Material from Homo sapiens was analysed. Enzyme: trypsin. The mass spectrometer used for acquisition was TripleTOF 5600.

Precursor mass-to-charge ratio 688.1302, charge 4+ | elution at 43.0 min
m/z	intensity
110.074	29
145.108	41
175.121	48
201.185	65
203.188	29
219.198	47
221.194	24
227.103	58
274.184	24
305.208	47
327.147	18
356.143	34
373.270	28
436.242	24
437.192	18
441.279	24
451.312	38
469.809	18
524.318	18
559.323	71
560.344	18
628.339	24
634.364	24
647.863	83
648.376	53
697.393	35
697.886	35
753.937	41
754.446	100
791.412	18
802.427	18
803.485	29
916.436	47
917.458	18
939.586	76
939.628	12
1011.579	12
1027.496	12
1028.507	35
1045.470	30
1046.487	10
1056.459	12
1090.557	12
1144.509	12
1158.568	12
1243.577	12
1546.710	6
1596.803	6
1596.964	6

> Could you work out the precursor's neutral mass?
Multiplying (m/z − 1.00728) by 4 gives a neutral mass of 2748.492 Da.

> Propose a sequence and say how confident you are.
1) [iTRAQ8plex]-MAK[iTRAQ8plex]PEEVLVVENDQGEVVR 99%

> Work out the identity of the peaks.
y1 = 175.121; y2 = 274.184; y5 = 559.323; y8 = 916.436; y9 = 1045.470; b1 = 436.242; b3 = 939.586; b6 2+ = 647.863; b7 2+ = 697.393; b8 2+ = 753.937; b9 2+ = 803.485; y9-H2O = 1027.496; int. PEE = 356.143; whole tag = 305.208

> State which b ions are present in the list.
b1, b3, b6, b7, b8 and b9.

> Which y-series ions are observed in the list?
y1, y2, y5, y8 and y9.